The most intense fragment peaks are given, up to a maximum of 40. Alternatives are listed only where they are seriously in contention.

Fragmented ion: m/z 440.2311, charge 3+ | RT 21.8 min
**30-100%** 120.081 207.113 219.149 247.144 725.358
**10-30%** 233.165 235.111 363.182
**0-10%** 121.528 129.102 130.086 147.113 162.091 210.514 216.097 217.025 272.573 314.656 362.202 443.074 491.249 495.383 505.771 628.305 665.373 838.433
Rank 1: SFVFLPHETNK
Est. probability: 99%
PTMs: none; Molecular formula: C62H91N15O17; Theoretical neutral mass: 1317.6717 Da; Intensity explained: 84%; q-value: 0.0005; Protein's organism: Anncaliia algerae
Annotation:
120.081,imm F
129.102,y1-H2O
130.086,y1-NH3
147.113,y1
207.113,a2
216.097,int TN
219.149,int FV-CO
235.111,b2
247.144,int FV
314.656,y5^2+
362.202,y3
363.182,y6^2+
491.249,y4
628.305,y5
725.358,y6

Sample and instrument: Sampled organism(s): Anncaliia algerae. The sample: material: purified polar tubes from germinated spores; extract: sequential extract: 2.5% SDS, then 2.5% SDS with 100 mM DTT. Digestion of the proteins employed trypsin. Precursors were fragmented using HCD; instrument: Q Exactive HF.